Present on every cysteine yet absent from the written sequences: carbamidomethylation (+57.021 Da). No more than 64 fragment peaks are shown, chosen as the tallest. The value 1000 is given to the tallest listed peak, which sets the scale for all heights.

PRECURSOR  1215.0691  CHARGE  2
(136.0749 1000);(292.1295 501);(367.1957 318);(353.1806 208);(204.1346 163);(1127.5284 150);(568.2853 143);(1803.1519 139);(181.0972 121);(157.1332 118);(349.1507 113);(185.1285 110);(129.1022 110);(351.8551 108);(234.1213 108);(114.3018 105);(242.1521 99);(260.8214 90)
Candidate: LAYQGATGDVYYAVENFAEYGK, 60%
Measured neutral mass: 2428.124 Da
Fragment assignments: y2 = 204.1346; y3 = 367.1957; y10 = 1127.5284; b2 = 185.1285; y1-H2O = 129.1022; a2 = 157.1332; int YQ = 292.1295; int YQG = 349.1507; imm(Y) = 136.0749

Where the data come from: The protease here was trypsin. Instrument of acquisition: Q Exactive. Fragment m/z values are singly charged equivalents where a charge could be assigned, and as recorded otherwise.